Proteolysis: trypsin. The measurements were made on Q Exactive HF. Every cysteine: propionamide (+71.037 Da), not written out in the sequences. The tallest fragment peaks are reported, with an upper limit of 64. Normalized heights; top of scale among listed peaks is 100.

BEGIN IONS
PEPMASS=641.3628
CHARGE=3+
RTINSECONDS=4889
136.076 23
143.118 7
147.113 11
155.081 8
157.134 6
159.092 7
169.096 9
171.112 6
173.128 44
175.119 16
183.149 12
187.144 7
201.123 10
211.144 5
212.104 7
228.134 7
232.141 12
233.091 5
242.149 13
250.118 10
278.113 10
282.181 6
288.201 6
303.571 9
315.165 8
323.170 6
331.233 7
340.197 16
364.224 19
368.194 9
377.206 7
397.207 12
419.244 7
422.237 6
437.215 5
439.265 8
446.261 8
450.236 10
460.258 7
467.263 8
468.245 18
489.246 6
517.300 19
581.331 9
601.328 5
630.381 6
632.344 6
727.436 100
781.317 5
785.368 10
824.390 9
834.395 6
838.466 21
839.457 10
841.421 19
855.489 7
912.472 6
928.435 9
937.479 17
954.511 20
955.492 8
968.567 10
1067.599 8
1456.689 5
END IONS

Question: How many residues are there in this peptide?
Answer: The peptide has 19 residues.

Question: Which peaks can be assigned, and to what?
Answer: y1 147.113, y3 331.233, y4 446.261, y5 517.300, y6 630.381, y7 727.436, y7++ 364.224, y8 855.489, y9 968.567, b2 155.081, b4 368.194, b5 467.263, b9 841.421, b10 954.511, b11 1067.599, y8-NH3 838.466, y8-H2O++ 419.244, b5-NH3 450.236, b9-NH3 824.390, b10-NH3 937.479, a4 340.197, a5 439.265, internal GL-CO 143.118, internal GL 171.112, internal PI-CO 183.149, internal PI 211.144, internal PN 212.104, internal LQ 242.149, internal PIA 282.181, internal PIAD 397.207, internal PIADA 468.245, internal PIADAI 581.331, imm. Y 136.076

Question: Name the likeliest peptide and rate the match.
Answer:
  GPNVVGPYGLLQPIADAIK (prob. 99%)

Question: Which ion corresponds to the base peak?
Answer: Peak m/z 727.436 -> y7: the last 7 residues (PIADAIK), charge 1+.

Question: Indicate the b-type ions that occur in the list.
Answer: b2, b4, b5, b9, b10 and b11.

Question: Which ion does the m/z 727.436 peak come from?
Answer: The annotation at m/z 727.436 is y7, which stands for the last 7 residues (PIADAIK), charge 1+.